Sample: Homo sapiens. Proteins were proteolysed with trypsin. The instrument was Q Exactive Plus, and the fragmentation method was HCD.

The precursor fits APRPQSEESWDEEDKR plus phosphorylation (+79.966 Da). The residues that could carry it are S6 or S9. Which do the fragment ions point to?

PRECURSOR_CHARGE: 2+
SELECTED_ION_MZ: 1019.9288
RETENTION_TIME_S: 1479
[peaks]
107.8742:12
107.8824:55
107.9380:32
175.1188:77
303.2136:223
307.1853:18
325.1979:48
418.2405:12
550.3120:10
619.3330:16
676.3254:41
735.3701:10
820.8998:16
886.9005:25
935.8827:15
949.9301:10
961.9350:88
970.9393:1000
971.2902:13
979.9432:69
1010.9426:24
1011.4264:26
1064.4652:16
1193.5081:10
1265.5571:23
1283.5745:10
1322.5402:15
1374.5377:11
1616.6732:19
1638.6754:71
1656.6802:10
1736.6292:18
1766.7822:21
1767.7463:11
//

With the modification at S6, the peptide reads APRPQS(ph)EESWDEEDKR. Judged by y8 at 1064.4652, y9 at 1193.5081 and y10 at 1322.5402, the fit is to S6 and not to S9.

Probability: 0.99
Labelled peaks: y1 175.1188 | y2 303.2136 | y3 418.2405 | y5 676.3254 | y8 1064.4652 | y9 1193.5081 | y10 1322.5402 | y14++ 935.8827 | b3 325.1979 | b5 550.3120 | b14 1736.6292 | y13-H3PO4 1616.6732 | y14-H3PO4++ 886.9005 | b3-H2O 307.1853 | b6-H3PO4 619.3330 | b11-H3PO4 1265.5571 | b14-H3PO4 1638.6754 | precursor-H3PO4++ 970.9393